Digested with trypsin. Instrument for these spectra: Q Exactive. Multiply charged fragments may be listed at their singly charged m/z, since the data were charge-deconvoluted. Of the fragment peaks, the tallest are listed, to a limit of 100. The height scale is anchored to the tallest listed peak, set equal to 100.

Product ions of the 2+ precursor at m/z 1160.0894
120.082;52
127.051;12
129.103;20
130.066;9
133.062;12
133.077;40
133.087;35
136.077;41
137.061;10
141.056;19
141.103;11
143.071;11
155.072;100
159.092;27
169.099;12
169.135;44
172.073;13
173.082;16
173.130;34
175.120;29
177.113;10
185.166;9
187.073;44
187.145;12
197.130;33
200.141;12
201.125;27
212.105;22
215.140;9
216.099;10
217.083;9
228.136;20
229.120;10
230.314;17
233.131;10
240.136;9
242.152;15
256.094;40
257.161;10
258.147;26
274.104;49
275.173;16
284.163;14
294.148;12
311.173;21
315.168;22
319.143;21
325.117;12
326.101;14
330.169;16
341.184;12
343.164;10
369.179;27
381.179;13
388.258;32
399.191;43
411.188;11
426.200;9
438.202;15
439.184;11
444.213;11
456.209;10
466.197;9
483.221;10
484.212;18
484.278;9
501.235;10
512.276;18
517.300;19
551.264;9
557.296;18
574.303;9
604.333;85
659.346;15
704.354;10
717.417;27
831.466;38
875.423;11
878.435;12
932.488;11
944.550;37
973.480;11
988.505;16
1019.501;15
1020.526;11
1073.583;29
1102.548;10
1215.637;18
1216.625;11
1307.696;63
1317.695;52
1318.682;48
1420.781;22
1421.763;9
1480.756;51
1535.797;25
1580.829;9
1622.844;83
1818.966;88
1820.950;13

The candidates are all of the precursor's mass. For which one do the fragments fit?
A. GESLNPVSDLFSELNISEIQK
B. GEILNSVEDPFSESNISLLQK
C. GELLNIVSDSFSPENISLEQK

Answer: A
b and y ion matches: 16 for A, 3 for B and 6 for C.

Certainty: 99%
Identified fragments:
1818.966,y16
604.333,y5
1622.844,y14
1307.696,y11
120.082,Imm-F
274.104,b3
187.073,b2
399.191,internal-PVSD
256.094,b3-H2O
831.466,y7
944.550,y8
388.258,y3
1073.583,y9
717.417,y6
369.179,b4-H2O
258.147,y2-NH3
1535.797,y13
315.168,internal-SLN
1420.781,y12
311.173,internal-NPV
129.103,y1-H2O
517.300,y4
484.212,b5-NH3
512.276,internal-PVSDL
275.173,y2
330.169,internal-ESL
659.346,internal-PVSDLF
284.163,internal-PVS
444.213,internal-ESLN
257.161,y2-H2O
501.235,b5
483.221,b5-H2O